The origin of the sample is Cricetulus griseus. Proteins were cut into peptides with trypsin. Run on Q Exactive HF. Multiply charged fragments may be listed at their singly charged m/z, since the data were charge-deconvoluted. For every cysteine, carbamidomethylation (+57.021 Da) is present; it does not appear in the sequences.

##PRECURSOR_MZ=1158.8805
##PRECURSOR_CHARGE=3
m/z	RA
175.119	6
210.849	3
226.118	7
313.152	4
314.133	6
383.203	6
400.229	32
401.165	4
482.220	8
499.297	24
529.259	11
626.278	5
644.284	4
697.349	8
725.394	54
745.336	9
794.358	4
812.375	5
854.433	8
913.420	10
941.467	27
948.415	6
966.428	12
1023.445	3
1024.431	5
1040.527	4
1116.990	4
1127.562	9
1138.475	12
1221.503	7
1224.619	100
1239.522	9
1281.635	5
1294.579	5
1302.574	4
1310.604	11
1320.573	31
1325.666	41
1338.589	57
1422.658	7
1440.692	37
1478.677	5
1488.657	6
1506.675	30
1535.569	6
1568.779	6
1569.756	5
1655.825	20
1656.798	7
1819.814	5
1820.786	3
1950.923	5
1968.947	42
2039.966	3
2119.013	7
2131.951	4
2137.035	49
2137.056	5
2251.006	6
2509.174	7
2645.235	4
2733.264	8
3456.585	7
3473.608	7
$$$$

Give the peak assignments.
175.12 y(1)
400.23 y(3)
499.30 y(4)
725.39 y(6)
854.43 y(7)
941.47 y(8)
1040.53 y(9)
1127.56 y(10)
1224.62 y(11)
1325.67 y(12)
1440.69 y(13)
1568.78 y(14)
1655.83 y(15)
1968.95 y(18)
2039.97 y(19)
2137.04 y(20)
2509.17 y(24)
2733.26 y(26)
226.12 b(3)
966.43 b(10)
1023.45 b(11)
1138.48 b(12)
1239.52 b(13)
1338.59 b(14)
1506.68 b(16)
1819.81 b(19)
2251.01 b(23)
1488.66 b(30)^2+
383.20 y(3)-NH3
1950.92 y(18)-H2O
2119.01 y(20)-H2O
948.42 b(10)-H2O
1221.50 b(13)-H2O
1320.57 b(14)-H2O
745.34 b(16)-NH3^2+
2131.95 b(22)-H2O
1116.99 b(23)-H2O^2+
1302.57 b(27)-NH3^2+
1478.68 a(16)
314.13 internal PTD
401.17 internal PTDS
482.22 internal PAPTD
529.26 internal PTDSK
644.28 internal PTDSKD

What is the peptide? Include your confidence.
- GPAASTQESHGDTVPAPTDSKDTPSVSEPEVPQR (0.99)